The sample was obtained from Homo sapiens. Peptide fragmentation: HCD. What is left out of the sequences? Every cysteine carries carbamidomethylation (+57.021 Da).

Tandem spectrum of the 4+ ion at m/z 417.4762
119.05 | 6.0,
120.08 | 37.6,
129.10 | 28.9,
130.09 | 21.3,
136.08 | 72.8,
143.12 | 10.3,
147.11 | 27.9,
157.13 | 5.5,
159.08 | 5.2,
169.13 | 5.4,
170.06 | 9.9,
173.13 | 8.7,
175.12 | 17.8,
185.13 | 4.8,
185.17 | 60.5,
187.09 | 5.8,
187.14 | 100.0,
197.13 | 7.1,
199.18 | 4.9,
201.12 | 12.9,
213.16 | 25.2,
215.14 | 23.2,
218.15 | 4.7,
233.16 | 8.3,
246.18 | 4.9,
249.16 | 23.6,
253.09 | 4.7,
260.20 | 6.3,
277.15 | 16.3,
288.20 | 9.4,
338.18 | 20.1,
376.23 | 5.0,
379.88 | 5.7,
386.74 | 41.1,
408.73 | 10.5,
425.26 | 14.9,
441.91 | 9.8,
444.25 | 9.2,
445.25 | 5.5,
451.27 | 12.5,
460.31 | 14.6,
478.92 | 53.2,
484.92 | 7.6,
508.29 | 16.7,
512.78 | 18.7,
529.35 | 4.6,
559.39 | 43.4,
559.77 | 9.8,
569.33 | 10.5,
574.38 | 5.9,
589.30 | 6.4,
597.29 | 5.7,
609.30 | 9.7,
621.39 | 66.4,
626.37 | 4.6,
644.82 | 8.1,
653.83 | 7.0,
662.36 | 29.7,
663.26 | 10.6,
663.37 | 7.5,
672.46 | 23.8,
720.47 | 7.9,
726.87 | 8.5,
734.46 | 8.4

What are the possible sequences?
TLEGELHDLRGQ(+0.98)VAK
ID confidence: 0.99
Alternatives: none in contention

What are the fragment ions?
* 187.14 = a2
* 386.74 = y7++
* 662.36 = y12++
* 129.10 = y1-H2O
* 147.11 = y1
* 215.14 = b2
* 130.09 = y1-NH3
* 512.78 = y9++
* 201.12 = y2-NH3
* 569.33 = y10++
* 441.91 = y12+++
* 444.25 = y8++
* 726.87 = y13++
* 484.92 = y13+++
* 197.13 = b2-H2O
* 379.88 = y10+++
* 218.15 = y2

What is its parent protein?
Prelamin-A/C (LMNA, P02545), residues 157 to 171.

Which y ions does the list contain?
y1, y2, y7, y8, y9, y10, y12 and y13.